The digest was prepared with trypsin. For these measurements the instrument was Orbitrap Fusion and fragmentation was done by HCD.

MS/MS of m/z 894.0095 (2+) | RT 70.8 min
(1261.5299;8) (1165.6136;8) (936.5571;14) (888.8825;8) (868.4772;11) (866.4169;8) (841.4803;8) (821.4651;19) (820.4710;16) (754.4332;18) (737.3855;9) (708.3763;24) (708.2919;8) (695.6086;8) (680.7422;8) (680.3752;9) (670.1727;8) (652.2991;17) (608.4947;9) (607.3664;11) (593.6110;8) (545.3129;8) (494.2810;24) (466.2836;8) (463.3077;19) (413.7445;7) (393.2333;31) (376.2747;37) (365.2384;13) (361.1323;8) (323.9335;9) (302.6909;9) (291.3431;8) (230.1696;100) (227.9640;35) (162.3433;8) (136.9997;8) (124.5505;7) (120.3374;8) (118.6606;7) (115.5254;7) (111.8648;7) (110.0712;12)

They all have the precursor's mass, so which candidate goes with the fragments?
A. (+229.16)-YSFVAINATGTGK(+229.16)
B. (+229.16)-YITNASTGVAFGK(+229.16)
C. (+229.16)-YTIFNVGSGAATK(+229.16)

The answer is C. Matching b and y ions: 2 for A, 3 for B and 7 for C.

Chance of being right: 99%
Peaks accounted for: intact tag 230.1696 | a1 365.2384 | y1 376.2747 | b1 393.2333 | a2 466.2836 | b2 494.2810 | b3 607.3664 | b4 754.4332 | y7 820.4710 | b5 868.4772